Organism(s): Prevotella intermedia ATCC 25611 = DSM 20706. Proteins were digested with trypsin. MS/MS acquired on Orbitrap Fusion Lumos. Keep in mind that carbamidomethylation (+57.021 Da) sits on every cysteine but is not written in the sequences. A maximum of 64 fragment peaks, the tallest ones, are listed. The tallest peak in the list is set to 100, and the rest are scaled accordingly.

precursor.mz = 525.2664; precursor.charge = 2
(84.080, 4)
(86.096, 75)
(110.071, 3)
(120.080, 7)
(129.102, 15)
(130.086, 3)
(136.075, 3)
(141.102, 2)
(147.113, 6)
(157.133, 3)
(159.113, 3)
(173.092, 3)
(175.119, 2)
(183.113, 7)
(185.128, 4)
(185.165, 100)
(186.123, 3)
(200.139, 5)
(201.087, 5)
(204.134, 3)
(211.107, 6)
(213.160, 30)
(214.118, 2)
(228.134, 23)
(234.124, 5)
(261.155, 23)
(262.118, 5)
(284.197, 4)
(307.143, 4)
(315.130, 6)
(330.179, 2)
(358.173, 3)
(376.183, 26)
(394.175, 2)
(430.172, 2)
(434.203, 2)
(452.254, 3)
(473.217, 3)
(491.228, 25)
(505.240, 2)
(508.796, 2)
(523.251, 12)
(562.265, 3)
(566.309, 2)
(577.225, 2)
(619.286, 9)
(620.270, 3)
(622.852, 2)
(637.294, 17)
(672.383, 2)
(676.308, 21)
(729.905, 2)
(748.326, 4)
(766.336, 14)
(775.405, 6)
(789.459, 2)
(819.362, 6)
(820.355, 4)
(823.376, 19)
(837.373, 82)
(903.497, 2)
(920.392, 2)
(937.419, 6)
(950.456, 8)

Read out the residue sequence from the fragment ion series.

At charge 2+, a precursor m/z of 525.2664 gives a neutral mass of 1048.518 Da.

The y series goes from the C-terminus, and its starting value is water plus a proton (19.018):
y1 147.113: +128.095 = K
y2 204.134: +57.021 = G
y3 261.155: +57.021 = G
y4 376.183: +115.028 = D
y5 523.251: +147.068 = F
y6 637.294: +114.043 = N
y7 766.336: +129.042 = E
y8 837.373: +71.037 = A
y9 950.456: +113.083 = L/I
Difference between MH+ and the last y ion: 99.07 = V

b-ion ladder, read starting at the N-terminus, from a single proton (1.007):
b2 213.160: +212.153 = a gap (could be L/I + V, in either order)
b3 284.197: +71.037 = A

The peptide that matches is VIAENFDGGK, with a calculated mass of 1048.519 Da. Caveat: nothing in these steps tells L from I.

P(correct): 99%
Matched peaks:
| m/z | ion |
|---|---|
| 185.165 | a2 |
| 837.373 | y8 |
| 86.096 | immonium L/I |
| 213.160 | b2 |
| 376.183 | y4 |
| 261.155 | y3 |
| 637.294 | y6 |
| 129.102 | y1-H2O |
| 766.336 | y7 |
| 523.251 | y5 |
| 619.286 | y6-H2O |
| 950.456 | y9 |
| 120.080 | immonium F |
| 315.130 | int AEN |
| 819.362 | y8-H2O |
| 147.113 | y1 |
| 234.124 | int NF-CO |
| 201.087 | int AE |
| 262.118 | int NF |
| 84.080 | immonium K-NH3 |
| 284.197 | b3 |
| 748.326 | y7-H2O |
| 185.128 | int IA |
| 620.270 | y6-NH3 |
| 204.134 | y2 |
| 186.123 | y2-H2O |
| 157.133 | int IA-CO |
| 130.086 | y1-NH3 |
| 358.173 | y4-H2O |
| 173.092 | int AE-CO |
| 505.240 | y5-H2O |
Looks chimeric with: INFGGAPSCK, charge 2, m/z 525.75; its peaks: b2 228.134, y2 307.143, y3 394.175, y4 491.228, y5 562.265, y7 676.308, y8 823.376, y9 937.419